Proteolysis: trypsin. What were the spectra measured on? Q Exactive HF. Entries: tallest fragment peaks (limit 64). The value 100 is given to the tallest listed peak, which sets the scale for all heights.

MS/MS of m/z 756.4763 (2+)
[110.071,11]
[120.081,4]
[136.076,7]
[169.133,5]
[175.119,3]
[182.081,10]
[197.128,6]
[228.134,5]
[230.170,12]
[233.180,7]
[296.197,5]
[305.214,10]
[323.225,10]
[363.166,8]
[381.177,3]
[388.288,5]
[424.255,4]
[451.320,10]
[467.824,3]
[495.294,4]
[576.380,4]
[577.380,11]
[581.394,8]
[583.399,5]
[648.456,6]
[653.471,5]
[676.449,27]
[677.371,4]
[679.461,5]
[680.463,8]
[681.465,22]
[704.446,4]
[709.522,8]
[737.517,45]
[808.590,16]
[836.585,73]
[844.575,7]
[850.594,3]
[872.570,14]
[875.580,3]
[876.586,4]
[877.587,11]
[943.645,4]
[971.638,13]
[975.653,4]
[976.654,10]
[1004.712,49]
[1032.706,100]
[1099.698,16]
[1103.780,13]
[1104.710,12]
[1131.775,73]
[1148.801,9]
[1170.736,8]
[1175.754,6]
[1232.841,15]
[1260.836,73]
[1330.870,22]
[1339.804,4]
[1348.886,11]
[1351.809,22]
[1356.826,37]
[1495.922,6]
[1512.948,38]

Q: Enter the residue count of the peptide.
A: Peptide length = 8 residues.

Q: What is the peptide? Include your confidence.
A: (+304.21)-K(+304.21)VPVVQAY (prob. 90%)

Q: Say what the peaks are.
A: [(1032.706, "b4"), (836.585, "b2"), (1131.775, "b5"), (1004.712, "a4"), (737.517, "b1"), (1330.870, "b7"), (808.590, "a2"), (1103.780, "a5"), (305.214, "intact tag"), (182.081, "y1"), (363.166, "y3-H2O"), (709.522, "a1"), (136.076, "Y immonium"), (296.197, "VPV internal"), (495.294, "PVVQA internal"), (424.255, "PVVQ internal"), (381.177, "y3")]

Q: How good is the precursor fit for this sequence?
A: m/z (calc) = 756.4757; error = +0.8 ppm.

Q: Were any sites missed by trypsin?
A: missed=1; after K1.